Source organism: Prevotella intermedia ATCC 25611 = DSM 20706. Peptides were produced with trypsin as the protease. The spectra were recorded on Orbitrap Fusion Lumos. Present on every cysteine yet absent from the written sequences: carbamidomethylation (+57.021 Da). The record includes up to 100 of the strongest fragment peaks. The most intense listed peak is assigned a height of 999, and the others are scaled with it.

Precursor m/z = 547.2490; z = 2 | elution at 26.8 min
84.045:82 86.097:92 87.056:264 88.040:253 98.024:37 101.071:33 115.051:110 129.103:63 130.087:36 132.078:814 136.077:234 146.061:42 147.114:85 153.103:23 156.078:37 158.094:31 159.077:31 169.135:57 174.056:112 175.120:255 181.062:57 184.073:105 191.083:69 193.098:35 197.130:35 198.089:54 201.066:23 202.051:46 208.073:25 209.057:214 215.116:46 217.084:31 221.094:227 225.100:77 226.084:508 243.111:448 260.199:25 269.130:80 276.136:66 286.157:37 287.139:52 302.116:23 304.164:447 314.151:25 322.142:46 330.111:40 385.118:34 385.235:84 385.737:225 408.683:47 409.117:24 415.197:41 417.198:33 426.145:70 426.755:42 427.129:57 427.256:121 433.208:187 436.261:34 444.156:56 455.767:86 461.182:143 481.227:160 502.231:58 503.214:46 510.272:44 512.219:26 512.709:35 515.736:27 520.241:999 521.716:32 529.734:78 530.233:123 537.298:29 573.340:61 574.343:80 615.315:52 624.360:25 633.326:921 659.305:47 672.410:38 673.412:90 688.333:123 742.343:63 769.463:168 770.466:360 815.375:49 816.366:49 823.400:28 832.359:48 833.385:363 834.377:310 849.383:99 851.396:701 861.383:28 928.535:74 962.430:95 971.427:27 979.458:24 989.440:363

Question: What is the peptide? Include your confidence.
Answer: NQW[Dioxidation]LSEER
Probability correct: 90%

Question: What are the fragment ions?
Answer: 84.045 (imm E-H2O); 86.097 (imm L/I); 87.056 (a1); 101.071 (imm Q); 158.094 (y1-NH3); 175.120 (y1); 215.116 (a2); 217.084 (internal SE); 225.100 (b2-H2O); 226.084 (b2-NH3); 243.111 (b2); 286.157 (y2-H2O); 287.139 (y2-NH3); 304.164 (y2); 415.197 (y3-H2O); 417.198 (y6-H2O(2+)); 433.208 (y3); 444.156 (b3-NH3); 461.182 (b3); 481.227 (y7-H2O(2+)); 502.231 (y4-H2O); 503.214 (y4-NH3); 520.241 (y4); 615.315 (y5-H2O); 633.326 (y5); 833.385 (y6-H2O); 834.377 (y6-NH3); 851.396 (y6); 962.430 (y7-NH3); 979.458 (y7)

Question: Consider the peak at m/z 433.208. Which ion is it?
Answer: For m/z 433.208, the assignment is y3: the last 3 residues (EER), charge 1+.

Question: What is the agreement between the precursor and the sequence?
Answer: Theoretical m/z = 547.2491, thus error = -0.1 ppm.

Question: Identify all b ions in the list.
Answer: b2 and b3.